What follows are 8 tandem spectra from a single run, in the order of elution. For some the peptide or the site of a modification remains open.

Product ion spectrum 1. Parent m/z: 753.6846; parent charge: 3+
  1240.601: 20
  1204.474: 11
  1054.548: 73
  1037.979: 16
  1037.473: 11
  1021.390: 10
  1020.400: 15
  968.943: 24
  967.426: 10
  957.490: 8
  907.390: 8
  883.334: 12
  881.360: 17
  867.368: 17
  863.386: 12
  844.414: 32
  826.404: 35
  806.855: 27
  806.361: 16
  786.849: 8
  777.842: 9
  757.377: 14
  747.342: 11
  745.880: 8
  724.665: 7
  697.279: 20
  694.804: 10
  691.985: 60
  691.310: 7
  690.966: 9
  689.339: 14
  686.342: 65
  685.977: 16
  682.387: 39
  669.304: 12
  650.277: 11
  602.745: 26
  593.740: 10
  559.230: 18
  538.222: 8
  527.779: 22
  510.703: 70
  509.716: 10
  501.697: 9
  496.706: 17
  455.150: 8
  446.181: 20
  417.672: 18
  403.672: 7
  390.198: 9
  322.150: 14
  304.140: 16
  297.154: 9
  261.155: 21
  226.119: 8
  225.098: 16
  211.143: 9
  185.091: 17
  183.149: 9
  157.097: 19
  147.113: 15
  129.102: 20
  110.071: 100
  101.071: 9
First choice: SPHSDDELHGEPLSAPAQENK at M+1
Assignment confidence: 99%
PTMs: none
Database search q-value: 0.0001
Neutral mass: 2258.032 Da (M+1 peak)
Order not shown by the fragments: S1-P2, S4-E7, P16-Q18
Peaks accounted for: imm Q = 101.071; imm H = 110.071; y1-H2O = 129.102; y1 = 147.113; a2 = 157.097; int(PL-CO) = 183.149; b2 = 185.091; int(PL) = 211.143; int(HS) = 225.098; y2 = 261.155; int(PAQ) = 297.154; b3-H2O = 304.140; b3 = 322.150; y3 = 390.198; int(HSDD) = 455.150; b9(2+) = 509.716; y10(2+) = 527.779; b10(2+) = 538.222; b11-H2O(2+) = 593.740; b11(2+) = 602.745; y6 = 686.342; y13(2+) = 689.339; y19(3+) = 691.985; y14(2+) = 745.880; precursor-H2O(3+) = 747.342; y7 = 757.377; b15-H2O(2+) = 777.842; b15(2+) = 786.849; y8-H2O = 826.404; y8 = 844.414; b8 = 881.360; y9 = 957.490; y18(2+) = 968.943; y19(2+) = 1037.473; y19(2+) M+1 = 1037.979; y10 = 1054.548; b11 = 1204.474; y12 = 1240.601

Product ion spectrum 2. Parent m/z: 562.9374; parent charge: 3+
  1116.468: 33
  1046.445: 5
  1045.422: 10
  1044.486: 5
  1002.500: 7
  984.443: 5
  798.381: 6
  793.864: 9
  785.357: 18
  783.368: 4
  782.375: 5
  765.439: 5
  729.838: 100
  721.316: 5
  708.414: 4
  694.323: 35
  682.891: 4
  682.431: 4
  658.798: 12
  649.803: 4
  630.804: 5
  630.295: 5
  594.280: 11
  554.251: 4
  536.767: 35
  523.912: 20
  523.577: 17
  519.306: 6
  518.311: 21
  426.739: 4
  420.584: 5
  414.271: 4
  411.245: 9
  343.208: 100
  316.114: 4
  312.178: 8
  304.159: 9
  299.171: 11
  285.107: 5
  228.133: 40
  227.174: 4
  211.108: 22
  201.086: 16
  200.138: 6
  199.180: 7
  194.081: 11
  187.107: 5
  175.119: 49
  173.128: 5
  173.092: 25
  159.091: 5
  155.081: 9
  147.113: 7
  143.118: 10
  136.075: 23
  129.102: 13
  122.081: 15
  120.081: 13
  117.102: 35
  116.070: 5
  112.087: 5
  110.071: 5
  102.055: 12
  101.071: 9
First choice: VQAAEDAWNSRDPAR at M+1
Assignment confidence: 99%
PTMs: none
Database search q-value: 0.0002
Neutral mass: 1685.790 Da (M+1 peak)
Order not shown by the fragments: A7-D12, P13-A14
Peaks accounted for: imm Q = 101.071; imm E = 102.055; imm R-NH3 = 112.087; imm W = 159.091; int(AE-CO) = 173.092; y1 = 175.119; a2 = 200.138; int(AE) = 201.086; b2-NH3 = 211.108; b2 = 228.133; b3 = 299.171; int(AED) = 316.114; y3 = 343.208; y9(2+) = 536.767; y10(2+) = 594.280; y11(2+) = 658.798; y12(2+) = 694.323; y13(2+) = 729.838; y14-NH3(2+) = 785.357; y14(2+) = 793.864; y7-NH3 = 798.381

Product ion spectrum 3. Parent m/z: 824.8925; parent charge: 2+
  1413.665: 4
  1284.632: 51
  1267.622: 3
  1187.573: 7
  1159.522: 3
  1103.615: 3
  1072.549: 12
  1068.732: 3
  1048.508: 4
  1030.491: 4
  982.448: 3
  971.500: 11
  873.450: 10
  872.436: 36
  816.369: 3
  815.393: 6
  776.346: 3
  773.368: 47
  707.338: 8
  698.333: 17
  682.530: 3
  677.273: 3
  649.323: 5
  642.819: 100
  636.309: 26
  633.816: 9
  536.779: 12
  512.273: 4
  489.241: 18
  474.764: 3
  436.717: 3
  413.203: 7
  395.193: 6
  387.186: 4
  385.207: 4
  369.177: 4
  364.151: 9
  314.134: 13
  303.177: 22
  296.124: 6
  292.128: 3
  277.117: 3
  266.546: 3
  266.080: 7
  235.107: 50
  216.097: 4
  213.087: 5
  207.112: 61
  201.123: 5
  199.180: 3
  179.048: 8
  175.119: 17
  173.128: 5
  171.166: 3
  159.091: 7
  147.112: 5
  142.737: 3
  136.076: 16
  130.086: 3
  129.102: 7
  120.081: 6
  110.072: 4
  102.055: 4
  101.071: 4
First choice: SFEPDTVVHFGEQR at M+1
Assignment confidence: 99%
PTMs: none
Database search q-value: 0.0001
Neutral mass: 1647.770 Da (M+1 peak)
Order not shown by the fragments: S1-F2, G11-E12
Peaks accounted for: imm Q = 101.071; imm E = 102.055; imm H = 110.072; imm F = 120.081; int(TV-CO) = 173.128; y1 = 175.119; int(TV) = 201.123; a2 = 207.112; int(PD) = 213.087; b2 = 235.107; int(FE) = 277.117; int(PDT-H2O) = 296.124; y2 = 303.177; int(PDT) = 314.134; b3 = 364.151; int(PDTV) = 413.203; y7(2+) = 436.717; y4 = 489.241; int(PDTVV) = 512.273; y9(2+) = 536.779; y11-H2O(2+) = 633.816; y5 = 636.309; y11(2+) = 642.819; b6 = 677.273; y12-H2O(2+) = 698.333; y12(2+) = 707.338; y6 = 773.368; b7 = 776.346; precursor-H2O(2+) = 815.393; y7 = 872.436; y8 = 971.500; y9 = 1072.549; y10 = 1187.573; y11 = 1284.632; y12 = 1413.665

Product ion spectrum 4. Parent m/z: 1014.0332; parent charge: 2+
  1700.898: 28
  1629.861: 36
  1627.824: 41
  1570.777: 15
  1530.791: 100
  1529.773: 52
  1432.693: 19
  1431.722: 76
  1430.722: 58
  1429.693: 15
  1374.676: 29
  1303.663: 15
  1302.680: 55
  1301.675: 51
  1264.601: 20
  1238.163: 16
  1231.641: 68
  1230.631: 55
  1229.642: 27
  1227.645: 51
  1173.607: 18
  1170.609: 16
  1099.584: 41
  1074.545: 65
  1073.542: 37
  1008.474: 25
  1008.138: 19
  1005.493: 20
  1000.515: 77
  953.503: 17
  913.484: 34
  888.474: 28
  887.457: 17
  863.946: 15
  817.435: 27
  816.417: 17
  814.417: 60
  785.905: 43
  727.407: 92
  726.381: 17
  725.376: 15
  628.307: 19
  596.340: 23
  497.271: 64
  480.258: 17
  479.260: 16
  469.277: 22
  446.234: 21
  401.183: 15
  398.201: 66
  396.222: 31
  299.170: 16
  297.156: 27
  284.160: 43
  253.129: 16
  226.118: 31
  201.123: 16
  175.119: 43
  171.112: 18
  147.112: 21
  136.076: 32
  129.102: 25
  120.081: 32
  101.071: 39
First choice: TPQAVVEAGVWAAQNNLTR at M+2
Assignment confidence: 99%
PTMs: none
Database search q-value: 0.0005
Neutral mass: 2026.052 Da (M+2 peak)
Order not shown by the fragments: T1-A4, G9-V10, A13-T18
Peaks accounted for: imm Q = 101.071; a2 = 171.112; y1 = 175.119; int(PQA) = 297.156; a3 = 299.170; int(PQAV) = 396.222; b4 = 398.201; a5 = 469.277; b5-H2O = 479.260; b5 = 497.271; b6 = 596.340; b7 = 725.376; b7 M+1 = 726.381; y15(2+) = 814.417; y7 = 816.417; y8 = 887.457; y18-H2O(2+) = 953.503; y9 = 1073.542; y9 M+1 = 1074.545; y11 = 1229.642; y13 = 1429.693; y15 = 1627.824

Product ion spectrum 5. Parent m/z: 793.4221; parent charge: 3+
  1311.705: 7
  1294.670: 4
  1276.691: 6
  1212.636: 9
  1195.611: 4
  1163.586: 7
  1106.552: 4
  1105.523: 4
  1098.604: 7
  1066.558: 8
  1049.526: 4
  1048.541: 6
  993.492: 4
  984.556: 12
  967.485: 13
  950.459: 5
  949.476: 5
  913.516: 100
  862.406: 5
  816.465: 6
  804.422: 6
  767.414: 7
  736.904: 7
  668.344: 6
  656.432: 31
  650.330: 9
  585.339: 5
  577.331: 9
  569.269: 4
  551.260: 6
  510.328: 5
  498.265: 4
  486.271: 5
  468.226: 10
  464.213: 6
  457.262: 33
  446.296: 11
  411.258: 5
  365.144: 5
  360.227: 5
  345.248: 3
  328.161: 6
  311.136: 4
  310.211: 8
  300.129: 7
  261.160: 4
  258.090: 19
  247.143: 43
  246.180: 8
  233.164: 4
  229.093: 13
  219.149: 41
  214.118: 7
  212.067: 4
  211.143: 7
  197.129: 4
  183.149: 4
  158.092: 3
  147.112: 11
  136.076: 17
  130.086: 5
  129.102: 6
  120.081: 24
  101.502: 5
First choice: VFLGSVSNYVVNNAPC[+57.0215]PITVVK at M+1
Assignment confidence: 99%
PTMs: carbamidomethylation on C16
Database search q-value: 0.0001
Neutral mass: 2377.244 Da (M+1 peak)
Order not shown by the fragments: V1-F2, G4-N8, P17-I18
Peaks accounted for: imm F = 120.081; y1-H2O = 129.102; y1-NH3 = 130.086; imm Y = 136.076; y1 = 147.112; int(PI-CO) = 183.149; int(PI) = 211.143; int(VN) = 214.118; a2 = 219.149; int(NN) = 229.093; int(FL-CO) = 233.164; y2 = 246.180; b2 = 247.143; int(PC[+57.0215]) = 258.090; int(FL) = 261.160; int(NNA) = 300.129; int(VNN) = 328.161; y3 = 345.248; b3 = 360.227; int(SNY) = 365.144; int(PITV) = 411.258; y4 = 446.296; y8(2+) = 457.262; int(VSNY) = 464.213; int(PC[+57.0215]PI) = 468.226; b5-H2O = 486.271; int(PITVV) = 510.328; b6-H2O = 585.339; y6 = 656.432; int(PC[+57.0215]PITV) = 668.344; b8 = 804.422; y7 = 816.465; y8 = 913.516; b9-H2O = 949.476; b9-NH3 = 950.459; b9 = 967.485; y9 = 984.556; b10-H2O = 1048.541; b10-NH3 = 1049.526; b10 = 1066.558; y10 = 1098.604; y11-NH3 = 1195.611; y11 = 1212.636; y12-NH3 = 1294.670; y12 = 1311.705

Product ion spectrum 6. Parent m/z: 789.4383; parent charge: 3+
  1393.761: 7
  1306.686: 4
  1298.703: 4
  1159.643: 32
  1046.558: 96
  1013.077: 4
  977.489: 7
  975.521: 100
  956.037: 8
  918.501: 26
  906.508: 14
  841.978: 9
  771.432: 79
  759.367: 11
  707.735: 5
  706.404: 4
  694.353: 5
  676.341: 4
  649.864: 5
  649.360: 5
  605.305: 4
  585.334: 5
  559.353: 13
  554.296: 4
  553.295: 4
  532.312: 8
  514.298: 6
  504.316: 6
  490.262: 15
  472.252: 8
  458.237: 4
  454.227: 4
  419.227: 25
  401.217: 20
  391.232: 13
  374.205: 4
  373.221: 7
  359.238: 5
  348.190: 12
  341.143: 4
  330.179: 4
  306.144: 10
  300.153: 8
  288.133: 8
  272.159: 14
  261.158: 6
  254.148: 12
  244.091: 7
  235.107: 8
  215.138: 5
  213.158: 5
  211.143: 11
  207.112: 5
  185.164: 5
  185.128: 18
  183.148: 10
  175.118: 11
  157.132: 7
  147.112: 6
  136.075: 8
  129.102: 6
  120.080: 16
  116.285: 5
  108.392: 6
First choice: AGDPLVEGTLLGPLHTAAGVIAYK at M+3
Assignment confidence: 50%
Neutral mass: 2365.293 Da (M+3 peak)
Peaks accounted for: y1-H2O = 129.102; imm Y = 136.075; y1 = 147.112; b3 = 244.091; b4 = 341.143; b5 = 454.227; b6 = 553.295; b6 M+1 = 554.296; y13(2+) = 649.360; y13(2+) M+1 = 649.864

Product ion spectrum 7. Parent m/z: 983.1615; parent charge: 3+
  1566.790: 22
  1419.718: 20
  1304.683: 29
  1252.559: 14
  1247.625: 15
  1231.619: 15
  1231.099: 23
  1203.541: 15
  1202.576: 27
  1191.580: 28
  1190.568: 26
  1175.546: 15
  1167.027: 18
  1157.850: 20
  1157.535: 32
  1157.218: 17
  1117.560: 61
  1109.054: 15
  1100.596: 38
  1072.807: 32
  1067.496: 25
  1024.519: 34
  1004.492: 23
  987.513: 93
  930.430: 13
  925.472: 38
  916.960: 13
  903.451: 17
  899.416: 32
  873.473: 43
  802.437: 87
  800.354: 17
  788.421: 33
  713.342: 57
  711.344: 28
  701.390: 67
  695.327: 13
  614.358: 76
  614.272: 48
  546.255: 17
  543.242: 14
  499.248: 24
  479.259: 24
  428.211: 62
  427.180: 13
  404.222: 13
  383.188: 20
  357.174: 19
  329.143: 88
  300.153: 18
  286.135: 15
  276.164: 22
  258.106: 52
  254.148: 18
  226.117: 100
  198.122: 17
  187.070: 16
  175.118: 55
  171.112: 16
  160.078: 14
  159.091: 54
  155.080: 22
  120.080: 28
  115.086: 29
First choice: DAAAVADVWPTPSVFDGFLNATSPLQTR at M+1
Assignment confidence: 99%
PTMs: none
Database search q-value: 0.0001
Neutral mass: 2946.463 Da (M+1 peak)
Order not shown by the fragments: D1-A2, P10-T11, P12-V14, G17-F18, P24-L25
Peaks accounted for: imm F = 120.080; imm W = 159.091; int(AV) = 171.112; y1 = 175.118; b2 = 187.070; b3 = 258.106; y2 = 276.164; b4 = 329.143; int(AVAD) = 357.174; int(PTPS) = 383.188; y3 = 404.222; b5 = 428.211; b6 = 499.248; int(PSVFD) = 546.255; b7 = 614.272; y5 = 614.358; b8-H2O = 695.327; y6 = 701.390; b8 = 713.342; y7 = 802.437; y8 = 873.473; b9 = 899.416; y17-NH3(2+) = 916.960; y17(2+) = 925.472; y9 = 987.513; y19(2+) = 1024.519; y10 = 1100.596; y20-NH3(2+) = 1109.054; y20(2+) = 1117.560; y12 = 1304.683; y13 = 1419.718; y14 = 1566.790

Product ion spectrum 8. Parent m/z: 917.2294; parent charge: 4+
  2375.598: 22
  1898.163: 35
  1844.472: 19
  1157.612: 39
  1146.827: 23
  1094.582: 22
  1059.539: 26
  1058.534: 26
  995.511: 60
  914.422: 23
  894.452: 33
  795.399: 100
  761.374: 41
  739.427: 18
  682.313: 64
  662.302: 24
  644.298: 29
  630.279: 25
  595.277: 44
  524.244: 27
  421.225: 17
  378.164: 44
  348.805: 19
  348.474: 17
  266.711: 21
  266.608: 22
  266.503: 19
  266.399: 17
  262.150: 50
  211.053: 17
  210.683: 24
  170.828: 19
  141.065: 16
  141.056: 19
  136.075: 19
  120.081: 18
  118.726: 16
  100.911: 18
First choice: VYDVQGVPSLVILDSDAQIIQEDAVTVISAFDSR at M+3
Assignment confidence: 90%
PTMs: none
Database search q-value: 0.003
Neutral mass: 3664.888 Da (M+3 peak)
Order not shown by the fragments: V1-D3, V4-G6, P8-L10, I12-A24, F31-D32, S33-R34
Peaks accounted for: imm F = 120.081; imm Y = 136.075; y2 = 262.150; b3 = 378.164; y4 = 524.244; y5 = 595.277; b6-H2O = 644.298; b6 = 662.302; y6 = 682.313; b7 = 761.374; y7 = 795.399; y8 = 894.452; y9 = 995.511; b10 = 1058.534; b10 M+1 = 1059.539; y10 = 1094.582; b11 = 1157.612

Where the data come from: The sample originates from Marchantia polymorpha. The sample: run type: fraction series; material: thallus with rhizoids; pooled conditions: Tak-1, Tak-2, Mpfer-1, Mpmri-1; extract: strong cation exchange fractionation; fraction: SCX fraction 7. Proteolytic enzyme: trypsin. MS2 spectra: HCD, acquired on Q Exactive Plus.